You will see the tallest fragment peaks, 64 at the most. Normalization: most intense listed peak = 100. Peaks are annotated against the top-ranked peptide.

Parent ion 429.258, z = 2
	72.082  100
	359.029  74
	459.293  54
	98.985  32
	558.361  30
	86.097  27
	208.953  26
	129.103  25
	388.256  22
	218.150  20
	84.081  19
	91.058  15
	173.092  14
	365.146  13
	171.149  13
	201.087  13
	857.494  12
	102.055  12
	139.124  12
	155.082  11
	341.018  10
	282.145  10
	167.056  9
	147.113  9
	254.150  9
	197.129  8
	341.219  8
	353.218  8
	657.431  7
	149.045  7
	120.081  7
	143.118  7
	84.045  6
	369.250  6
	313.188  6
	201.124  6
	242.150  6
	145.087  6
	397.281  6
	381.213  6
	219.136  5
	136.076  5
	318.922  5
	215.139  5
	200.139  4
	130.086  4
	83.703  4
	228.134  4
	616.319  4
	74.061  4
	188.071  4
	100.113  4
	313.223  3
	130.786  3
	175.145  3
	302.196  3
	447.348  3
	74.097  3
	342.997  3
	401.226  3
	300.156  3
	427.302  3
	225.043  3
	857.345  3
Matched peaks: 72.08 (immonium V), 459.29 (y5), 558.36 (y6), 86.10 (immonium L/I), 129.10 (y1-H2O), 388.26 (y4), 218.15 (y2), 84.08 (immonium K-NH3), 173.09 (a2), 201.09 (b2), 102.06 (a1), 282.15 (b3-H2O), 147.11 (y1), 341.22 (internal-AVVA), 657.43 (y7), 84.05 (immonium E-H2O), 313.19 (internal-AGIA), 201.12 (y2-NH3), 242.15 (internal-AGI), 381.21 (b4-H2O), 200.14 (y2-H2O), 130.09 (y1-NH3), 228.13 (internal-VAG), 313.22 (y3-H2O), 300.16 (b3)
Candidates:
- EAVVAGIAK - near certain
Chemical formula: C38H68N10O12 | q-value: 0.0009 | Source protein: Trifunctional purine biosynthetic protein adenosine-3 (GART, P22102) | Protein positions: 549-557 | Precursor neutral mass: 856.501 Da

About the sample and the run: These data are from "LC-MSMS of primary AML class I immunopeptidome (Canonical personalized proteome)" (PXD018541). Organism: Homo sapiens. Recorded for this sample: material: leukemic blasts; clinical group: acute myeloid leukemia; extract: MHC class I peptides. Sample preparation did not include digestion with a protease. What were the spectra measured on? Q Exactive HF.